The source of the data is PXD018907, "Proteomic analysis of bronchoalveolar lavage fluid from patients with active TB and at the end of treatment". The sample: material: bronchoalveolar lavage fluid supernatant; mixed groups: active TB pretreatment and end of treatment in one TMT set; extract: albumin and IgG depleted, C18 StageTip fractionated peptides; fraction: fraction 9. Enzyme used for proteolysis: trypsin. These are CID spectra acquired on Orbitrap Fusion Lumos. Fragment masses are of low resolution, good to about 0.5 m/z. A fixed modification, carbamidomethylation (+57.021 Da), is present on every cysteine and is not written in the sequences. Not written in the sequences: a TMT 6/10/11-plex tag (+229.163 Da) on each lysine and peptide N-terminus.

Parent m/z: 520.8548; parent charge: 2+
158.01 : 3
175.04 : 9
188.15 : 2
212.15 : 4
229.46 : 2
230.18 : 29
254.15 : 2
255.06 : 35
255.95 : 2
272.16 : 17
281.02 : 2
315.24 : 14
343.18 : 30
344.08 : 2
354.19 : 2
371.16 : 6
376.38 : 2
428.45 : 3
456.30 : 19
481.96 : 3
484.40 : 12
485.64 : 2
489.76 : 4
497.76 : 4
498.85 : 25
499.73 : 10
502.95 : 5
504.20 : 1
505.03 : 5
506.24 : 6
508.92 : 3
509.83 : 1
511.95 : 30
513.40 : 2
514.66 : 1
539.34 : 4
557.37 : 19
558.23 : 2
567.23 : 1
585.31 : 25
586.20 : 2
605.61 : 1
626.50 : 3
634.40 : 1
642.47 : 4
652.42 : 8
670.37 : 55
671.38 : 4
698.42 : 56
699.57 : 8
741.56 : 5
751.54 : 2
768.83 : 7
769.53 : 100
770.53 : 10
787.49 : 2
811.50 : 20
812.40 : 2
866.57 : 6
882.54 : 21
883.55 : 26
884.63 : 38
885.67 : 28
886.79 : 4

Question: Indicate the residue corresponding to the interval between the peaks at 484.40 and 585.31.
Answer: The interval measures 100.91 and matches threonine (T), residue mass 101.05.

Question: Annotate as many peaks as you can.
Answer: 158.01 (y1-NH3), 175.04 (y1), 255.06 (y2-NH3), 272.16 (y2), 315.24 (a1), 343.18 (b1), 371.16 (y3), 428.45 (a2), 456.30 (b2), 484.40 (y4), 511.95 (p-H2O^2), 539.34 (b3-H2O), 557.37 (b3), 558.23 (b3 isotope), 585.31 (y5), 586.20 (y5 isotope), 642.47 (a4), 652.42 (b4-H2O), 670.37 (b4), 671.38 (b4 isotope), 698.42 (y6), 699.57 (y6 isotope), 741.56 (a5), 751.54 (b5-H2O), 769.53 (b5), 770.53 (b5 isotope), 866.57 (b6)

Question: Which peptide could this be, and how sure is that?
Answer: LLTLVPR - high, 99%

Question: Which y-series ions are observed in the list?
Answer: y1, y2, y3, y4, y5 and y6.

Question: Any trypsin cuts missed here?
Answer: No missed sites.

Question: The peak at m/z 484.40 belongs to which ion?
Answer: m/z 484.40 is identified as y4, representing the last 4 residues (LVPR), charge 1+.

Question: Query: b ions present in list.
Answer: b1, b2, b3, b4, b5 and b6.